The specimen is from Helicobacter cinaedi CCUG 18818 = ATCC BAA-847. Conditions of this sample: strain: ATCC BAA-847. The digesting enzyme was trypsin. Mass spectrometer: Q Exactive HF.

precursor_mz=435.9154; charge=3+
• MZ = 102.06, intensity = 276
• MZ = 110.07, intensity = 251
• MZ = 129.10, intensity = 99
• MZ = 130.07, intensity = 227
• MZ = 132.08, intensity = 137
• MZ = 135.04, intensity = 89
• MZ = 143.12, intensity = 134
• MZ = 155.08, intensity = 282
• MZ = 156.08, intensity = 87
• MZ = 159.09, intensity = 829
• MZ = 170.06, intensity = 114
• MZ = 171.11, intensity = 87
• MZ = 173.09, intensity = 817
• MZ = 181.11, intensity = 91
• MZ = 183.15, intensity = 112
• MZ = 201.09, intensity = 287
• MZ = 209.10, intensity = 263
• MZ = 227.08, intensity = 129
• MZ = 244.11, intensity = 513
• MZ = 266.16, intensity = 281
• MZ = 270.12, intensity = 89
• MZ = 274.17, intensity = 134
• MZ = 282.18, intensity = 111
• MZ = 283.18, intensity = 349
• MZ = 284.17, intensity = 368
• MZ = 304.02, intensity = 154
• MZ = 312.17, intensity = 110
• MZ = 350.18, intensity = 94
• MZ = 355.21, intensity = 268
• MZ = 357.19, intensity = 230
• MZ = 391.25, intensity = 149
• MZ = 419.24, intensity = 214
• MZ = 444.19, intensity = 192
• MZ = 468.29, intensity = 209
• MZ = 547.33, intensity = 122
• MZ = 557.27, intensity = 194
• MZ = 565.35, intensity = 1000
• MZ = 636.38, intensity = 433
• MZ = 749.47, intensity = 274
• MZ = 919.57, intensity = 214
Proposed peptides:
  AEWGLLAPLAHK (confidence 99%)
PTMs: none
Molecular formula: C62H96N16O15
Calculated mass: 1304.7241 Da
Bonds covered: 9 of 11
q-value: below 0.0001
Species: Helicobacter cinaedi
Residues the ladder does not order: A1-E2, H11-K12
Peak identities:
• MZ = 102.06, intensity = 276, annotation = imm E
• MZ = 110.07, intensity = 251, annotation = imm H
• MZ = 129.10, intensity = 99, annotation = y1-H2O
• MZ = 130.07, intensity = 227, annotation = none
• MZ = 132.08, intensity = 137, annotation = none
• MZ = 135.04, intensity = 89, annotation = none
• MZ = 143.12, intensity = 134, annotation = int. GL-CO
• MZ = 155.08, intensity = 282, annotation = none
• MZ = 156.08, intensity = 87, annotation = none
• MZ = 159.09, intensity = 829, annotation = imm W
• MZ = 170.06, intensity = 114, annotation = none
• MZ = 171.11, intensity = 87, annotation = int. GL
• MZ = 173.09, intensity = 817, annotation = a2
• MZ = 181.11, intensity = 91, annotation = int. AH-CO
• MZ = 183.15, intensity = 112, annotation = none
• MZ = 201.09, intensity = 287, annotation = b2
• MZ = 209.10, intensity = 263, annotation = int. AH
• MZ = 227.08, intensity = 129, annotation = none
• MZ = 244.11, intensity = 513, annotation = int. WG
• MZ = 266.16, intensity = 281, annotation = y2-H2O
• MZ = 270.12, intensity = 89, annotation = none
• MZ = 274.17, intensity = 134, annotation = none
• MZ = 282.18, intensity = 111, annotation = int. LAP
• MZ = 283.18, intensity = 349, annotation = y5++
• MZ = 284.17, intensity = 368, annotation = y2
• MZ = 304.02, intensity = 154, annotation = none
• MZ = 312.17, intensity = 110, annotation = none
• MZ = 350.18, intensity = 94, annotation = none
• MZ = 355.21, intensity = 268, annotation = y3
• MZ = 357.19, intensity = 230, annotation = int. WGL
• MZ = 391.25, intensity = 149, annotation = none
• MZ = 419.24, intensity = 214, annotation = int. PLAH
• MZ = 444.19, intensity = 192, annotation = b4
• MZ = 468.29, intensity = 209, annotation = y4
• MZ = 547.33, intensity = 122, annotation = none
• MZ = 557.27, intensity = 194, annotation = b5
• MZ = 565.35, intensity = 1000, annotation = y5
• MZ = 636.38, intensity = 433, annotation = y6
• MZ = 749.47, intensity = 274, annotation = y7
• MZ = 919.57, intensity = 214, annotation = y9